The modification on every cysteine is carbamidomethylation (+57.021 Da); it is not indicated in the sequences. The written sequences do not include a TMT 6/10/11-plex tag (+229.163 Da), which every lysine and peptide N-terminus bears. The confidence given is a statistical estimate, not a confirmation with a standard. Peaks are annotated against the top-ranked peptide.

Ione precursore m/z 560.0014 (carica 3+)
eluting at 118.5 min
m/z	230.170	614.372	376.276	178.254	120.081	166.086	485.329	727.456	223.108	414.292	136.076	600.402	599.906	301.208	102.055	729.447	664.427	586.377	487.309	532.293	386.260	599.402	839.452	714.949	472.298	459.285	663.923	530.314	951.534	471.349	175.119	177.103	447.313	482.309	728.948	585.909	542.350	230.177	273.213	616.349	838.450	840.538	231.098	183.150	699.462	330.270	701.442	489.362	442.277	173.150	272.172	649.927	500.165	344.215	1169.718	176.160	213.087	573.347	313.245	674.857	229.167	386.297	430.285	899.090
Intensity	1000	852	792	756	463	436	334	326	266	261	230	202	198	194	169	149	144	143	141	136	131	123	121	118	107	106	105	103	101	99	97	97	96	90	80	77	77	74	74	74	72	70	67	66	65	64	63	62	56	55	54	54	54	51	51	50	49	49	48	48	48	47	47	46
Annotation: y1 +F at 166.086, y2 +G at 223.108, y5 +KEE at 838.450, y6 +L at 951.534, b1 +A at 301.208, b2 +I at 414.292, b3 +A at 485.329, b4 +E at 614.372, b5 +I at 727.456, b6 +L at 840.538, b7++ +K at 599.402, b8++ +E at 663.923, a1 at 273.213, a2 at 386.297, a4 at 586.377, a5 at 699.462, int. KEE at 616.349, immonium E at 102.055, immonium F at 120.081, intact tag at 230.170, b8++ 13C at 664.427
Possible peptides:
* AIAEILKEEGF (99%)
PTMs: only the fixed ones; Chemical formula: C72[13C]8H130N14[15N]2O22; Calculated mass: 1676.9755 Da; Bond coverage: 10 of 10; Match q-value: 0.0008; Species: Desulfitobacterium hafniense; Measured neutral mass: 1676.982 Da; Cleavage: one end was not made by the enzyme

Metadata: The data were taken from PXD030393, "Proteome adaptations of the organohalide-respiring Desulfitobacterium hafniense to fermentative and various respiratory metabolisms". The sample was prepared from Desulfitobacterium hafniense DCB-2. Recorded for this sample: strain: DCB-2; material: cells; extract: OFF-Gel peptide fraction; fraction: 01. Proteins were subjected to digestion with trypsin. Data were collected with HCD fragmentation on Orbitrap Fusion Lumos.